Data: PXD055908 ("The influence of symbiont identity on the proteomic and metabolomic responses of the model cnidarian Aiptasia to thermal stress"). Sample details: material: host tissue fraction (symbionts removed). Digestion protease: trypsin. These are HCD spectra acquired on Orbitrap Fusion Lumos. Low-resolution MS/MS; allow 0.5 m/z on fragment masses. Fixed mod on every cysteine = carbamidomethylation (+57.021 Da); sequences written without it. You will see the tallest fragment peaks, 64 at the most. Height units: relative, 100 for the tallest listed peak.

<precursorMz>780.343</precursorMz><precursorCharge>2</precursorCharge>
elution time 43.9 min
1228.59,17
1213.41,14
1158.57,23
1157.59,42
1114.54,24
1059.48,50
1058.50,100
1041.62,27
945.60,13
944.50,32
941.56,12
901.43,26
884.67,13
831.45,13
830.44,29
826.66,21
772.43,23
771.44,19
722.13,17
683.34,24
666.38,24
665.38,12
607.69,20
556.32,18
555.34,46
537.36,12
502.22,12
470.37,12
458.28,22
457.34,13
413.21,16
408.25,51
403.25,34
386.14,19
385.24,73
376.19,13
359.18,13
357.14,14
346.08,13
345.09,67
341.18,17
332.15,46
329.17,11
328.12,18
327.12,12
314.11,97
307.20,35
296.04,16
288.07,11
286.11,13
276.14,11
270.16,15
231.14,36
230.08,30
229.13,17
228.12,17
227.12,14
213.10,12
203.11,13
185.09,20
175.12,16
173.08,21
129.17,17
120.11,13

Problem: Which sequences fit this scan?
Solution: DDTAVNNFQFTCK
Match confidence: 99%
Other candidates: none in contention

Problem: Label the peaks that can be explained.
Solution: 307.20 (y_2), 408.25 (y_3), 555.34 (y_4), 683.34 (y_5), 830.44 (y_6), 944.50 (y_7), 1058.50 (y_8), 1157.59 (y_9), 1228.59 (y_10), 231.14 (b_2), 332.15 (b_3), 403.25 (b_4), 502.22 (b_5), 129.17 (y_1-H2O), 666.38 (y_5-NH3), 213.10 (b_2-H2O), 314.11 (b_3-H2O), 385.24 (b_4-H2O), 203.11 (a_2), 665.38 (y_5-H2O or y_11^2), 771.44 (precursor-H2O^2), 120.11 (imm F), 386.14 (b_4-H2O iso1), 556.32 (y_4 iso1), 831.45 (y_6 iso1), 945.60 (y_7 iso1), 1059.48 (y_8 iso1), 1158.57 (y_9 iso1)

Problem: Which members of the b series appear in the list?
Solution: b2, b3, b4 and b5.

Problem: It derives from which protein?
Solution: Vitelline membrane outer layer protein 1 homolog (A0A913WQK0), residues 128 to 140.

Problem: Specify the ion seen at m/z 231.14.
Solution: Ion b_2 is the peak at m/z 231.14: the first 2 residues (DD), charge 1+.

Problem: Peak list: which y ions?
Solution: y2, y3, y4, y5, y6, y7, y8, y9 and y10.